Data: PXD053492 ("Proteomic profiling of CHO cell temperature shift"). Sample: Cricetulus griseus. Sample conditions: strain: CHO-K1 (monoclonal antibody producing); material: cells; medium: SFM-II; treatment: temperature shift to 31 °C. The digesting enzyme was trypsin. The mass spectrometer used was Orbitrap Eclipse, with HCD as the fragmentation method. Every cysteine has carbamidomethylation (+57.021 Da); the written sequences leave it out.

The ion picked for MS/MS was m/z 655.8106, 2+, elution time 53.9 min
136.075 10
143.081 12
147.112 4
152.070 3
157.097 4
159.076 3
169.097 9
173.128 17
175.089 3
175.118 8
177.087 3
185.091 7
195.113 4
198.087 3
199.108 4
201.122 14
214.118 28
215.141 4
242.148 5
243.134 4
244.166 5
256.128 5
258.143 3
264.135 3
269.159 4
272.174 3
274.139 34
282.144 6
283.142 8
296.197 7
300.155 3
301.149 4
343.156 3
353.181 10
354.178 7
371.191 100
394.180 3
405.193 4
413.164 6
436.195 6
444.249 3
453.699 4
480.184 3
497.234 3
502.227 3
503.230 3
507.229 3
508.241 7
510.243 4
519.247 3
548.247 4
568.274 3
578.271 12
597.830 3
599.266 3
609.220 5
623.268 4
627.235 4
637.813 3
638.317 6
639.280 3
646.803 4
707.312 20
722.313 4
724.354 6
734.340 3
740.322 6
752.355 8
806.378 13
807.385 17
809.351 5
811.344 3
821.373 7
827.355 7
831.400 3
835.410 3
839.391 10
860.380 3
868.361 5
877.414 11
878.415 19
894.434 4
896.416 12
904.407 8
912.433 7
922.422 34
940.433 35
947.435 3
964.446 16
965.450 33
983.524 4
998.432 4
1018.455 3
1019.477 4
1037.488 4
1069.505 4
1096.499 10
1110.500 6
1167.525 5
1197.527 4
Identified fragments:
mz,ion
177.087,y2+ +SA
274.139,y3+ +P
371.191,y4+ +P
1110.500,y11+
1197.527,y12+ +S
599.266,y12++
201.122,b2+ +LS
752.355,b7+
839.391,b8+ +S
940.433,b9+ +T
1037.488,b10+ +P
519.247,b10++
159.076,y2-H2O+
256.128,y3-H2O+
353.181,y4-H2O+
296.197,b3-H2O+
734.340,b7-H2O+
821.373,b8-H2O+
922.422,b9-H2O+
1019.477,b10-H2O+
510.243,b10-H2O++
173.128,a2+
912.433,a9+
646.803,precursor-H2O++
157.097,int PS-CO
185.091,int PS
195.113,int PP
199.108,int TP
243.134,int LE
264.135,int PPS-H2O
282.144,int PPS
300.155,int LEG
Sequence: LSLEGDHSTPPSA [almost certain, 99%]
Modified residues: none | Calculated mass: 1309.6150 Da | Precursor error: -6.4 ppm | Intensity explained: 45% | Bond coverage: 7 of 12 | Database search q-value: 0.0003 | Measured neutral mass: 1309.607 Da